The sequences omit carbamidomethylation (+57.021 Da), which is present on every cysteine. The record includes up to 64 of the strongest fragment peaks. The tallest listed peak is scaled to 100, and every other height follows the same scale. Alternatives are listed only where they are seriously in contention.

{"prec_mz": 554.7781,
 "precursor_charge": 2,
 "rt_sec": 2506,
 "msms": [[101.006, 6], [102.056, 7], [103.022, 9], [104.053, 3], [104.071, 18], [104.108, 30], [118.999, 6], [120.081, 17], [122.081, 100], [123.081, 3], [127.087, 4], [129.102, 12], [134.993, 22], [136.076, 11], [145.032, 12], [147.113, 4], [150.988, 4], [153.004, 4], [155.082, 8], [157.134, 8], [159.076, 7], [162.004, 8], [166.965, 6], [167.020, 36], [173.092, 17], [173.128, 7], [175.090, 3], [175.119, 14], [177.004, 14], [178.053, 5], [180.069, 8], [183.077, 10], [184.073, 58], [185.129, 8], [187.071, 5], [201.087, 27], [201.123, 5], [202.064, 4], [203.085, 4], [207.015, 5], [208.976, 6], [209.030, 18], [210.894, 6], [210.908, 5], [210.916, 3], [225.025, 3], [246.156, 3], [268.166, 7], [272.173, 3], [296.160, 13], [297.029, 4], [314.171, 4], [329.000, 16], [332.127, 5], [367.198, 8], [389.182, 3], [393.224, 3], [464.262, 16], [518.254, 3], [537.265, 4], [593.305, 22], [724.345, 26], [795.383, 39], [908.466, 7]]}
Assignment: EAIAMEAFAR
How sure: very high
Lower-ranked matches: none
PTMs: none; Calculated monoisotopic mass: 1107.5383 Da; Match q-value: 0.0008
Ion assignments:
y1: 175.119
y2: 246.156
y3: 393.224
y4: 464.262
y5: 593.305
y6: 724.345
y7: 795.383
y8: 908.466
b2: 201.087
b3: 314.171
b2-H2O: 183.077
b3-H2O: 296.160
b4-H2O: 367.198
a1: 102.056
a2: 173.092
int(AME): 332.127
immonium M: 104.053
immonium F: 120.081

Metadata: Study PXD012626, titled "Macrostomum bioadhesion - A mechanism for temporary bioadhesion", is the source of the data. This sample is of Macrostomum lignano origin. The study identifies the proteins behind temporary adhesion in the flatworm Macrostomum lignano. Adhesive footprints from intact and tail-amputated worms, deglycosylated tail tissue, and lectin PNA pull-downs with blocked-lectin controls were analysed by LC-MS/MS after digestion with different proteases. Sample conditions: strain: DV1. Digestion enzyme: trypsin. How were the spectra acquired? On Q Exactive, using HCD.